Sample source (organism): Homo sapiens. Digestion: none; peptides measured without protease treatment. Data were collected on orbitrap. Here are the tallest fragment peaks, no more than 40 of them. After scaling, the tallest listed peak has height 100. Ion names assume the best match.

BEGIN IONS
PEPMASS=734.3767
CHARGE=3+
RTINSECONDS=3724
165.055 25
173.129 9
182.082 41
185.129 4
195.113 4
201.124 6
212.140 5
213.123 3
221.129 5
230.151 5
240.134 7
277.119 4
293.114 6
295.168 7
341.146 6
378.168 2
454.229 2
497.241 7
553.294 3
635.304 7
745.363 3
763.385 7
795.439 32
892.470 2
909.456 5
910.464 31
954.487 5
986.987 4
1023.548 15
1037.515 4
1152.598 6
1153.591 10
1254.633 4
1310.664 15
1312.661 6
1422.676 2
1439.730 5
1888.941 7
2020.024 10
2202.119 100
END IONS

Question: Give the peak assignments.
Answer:
mz,ion
182.082,y1+
295.168,y2+
795.439,y7+
910.464,y8+
1023.548,y9+
1152.598,y10+
1310.664,y12+
230.151,b2+
635.304,b5+
2020.024,b18+
212.140,b2-H2O+
213.123,b2-NH3+
1888.941,b17-H2O+
173.129,int(SI-CO)
201.124,int(SI)
277.119,int(FE)
378.168,int(TFE)

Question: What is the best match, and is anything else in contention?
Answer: KTFEEKQGTEIDGRSISLY
Estimated confidence: very high, 99%

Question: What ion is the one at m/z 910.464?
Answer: m/z 910.464 represents y8+, namely the last 8 residues (DGRSISLY), charge 1+.

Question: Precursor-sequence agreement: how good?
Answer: We calculate m/z 734.3743, so the error is +3.2 ppm.